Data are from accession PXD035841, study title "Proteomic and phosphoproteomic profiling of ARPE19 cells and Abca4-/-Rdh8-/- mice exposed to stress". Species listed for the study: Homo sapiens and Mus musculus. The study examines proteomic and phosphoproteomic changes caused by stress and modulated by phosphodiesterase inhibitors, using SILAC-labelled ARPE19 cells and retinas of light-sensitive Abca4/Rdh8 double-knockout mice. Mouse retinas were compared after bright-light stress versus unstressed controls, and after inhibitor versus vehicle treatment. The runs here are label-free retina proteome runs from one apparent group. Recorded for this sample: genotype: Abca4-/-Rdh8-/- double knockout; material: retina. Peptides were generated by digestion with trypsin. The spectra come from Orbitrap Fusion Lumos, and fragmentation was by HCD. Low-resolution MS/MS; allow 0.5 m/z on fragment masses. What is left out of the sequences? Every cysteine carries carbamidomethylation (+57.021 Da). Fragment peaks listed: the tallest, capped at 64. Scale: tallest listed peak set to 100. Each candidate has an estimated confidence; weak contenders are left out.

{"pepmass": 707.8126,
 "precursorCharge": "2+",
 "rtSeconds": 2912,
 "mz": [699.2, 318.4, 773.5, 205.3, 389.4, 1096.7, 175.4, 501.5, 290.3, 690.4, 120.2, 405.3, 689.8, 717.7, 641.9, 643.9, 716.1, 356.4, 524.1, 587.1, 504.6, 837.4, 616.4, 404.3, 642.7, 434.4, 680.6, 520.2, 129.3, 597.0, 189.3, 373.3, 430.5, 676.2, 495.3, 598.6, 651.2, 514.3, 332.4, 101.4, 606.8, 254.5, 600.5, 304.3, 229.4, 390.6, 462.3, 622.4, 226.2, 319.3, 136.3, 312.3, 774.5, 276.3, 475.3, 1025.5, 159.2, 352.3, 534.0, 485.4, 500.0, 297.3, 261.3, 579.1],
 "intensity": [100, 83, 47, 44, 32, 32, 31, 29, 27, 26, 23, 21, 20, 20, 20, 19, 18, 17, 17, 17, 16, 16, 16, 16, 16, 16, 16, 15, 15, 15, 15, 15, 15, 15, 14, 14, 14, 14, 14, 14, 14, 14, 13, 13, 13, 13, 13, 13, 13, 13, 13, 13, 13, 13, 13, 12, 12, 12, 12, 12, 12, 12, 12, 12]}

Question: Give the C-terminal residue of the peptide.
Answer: The residue is arginine (R).

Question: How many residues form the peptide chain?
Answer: 13 residues.

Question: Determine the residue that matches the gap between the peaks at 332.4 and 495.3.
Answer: Difference 162.9, in line with tyrosine (Y) (residue mass 163.1).

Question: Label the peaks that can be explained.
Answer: y1 +R (175.4), y2 +E (304.3), y3 +T (405.3), y4 +V (504.6), y7 +GPD (773.5), y10^2 +CYF (622.4), b4 (332.4), b5 +Y (495.3), precursor-18^2 (699.2), imm. F (120.2), imm. Y (136.3), y7 isotope (774.5)

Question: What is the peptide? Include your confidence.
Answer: GGGCYFGPDVTER (90%)

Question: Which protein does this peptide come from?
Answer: Serine/threonine-protein phosphatase with EF-hands 2 (Ppef2, O35385, Mus musculus), residues 466 to 478.

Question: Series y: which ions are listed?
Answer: y1, y2, y3, y4, y7 and y10.

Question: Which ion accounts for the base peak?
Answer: m/z 699.2 is precursor-18^2: the whole peptide after loss of water.

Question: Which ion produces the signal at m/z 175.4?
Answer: For m/z 175.4, the assignment is y1: the last residue (R), charge 1+.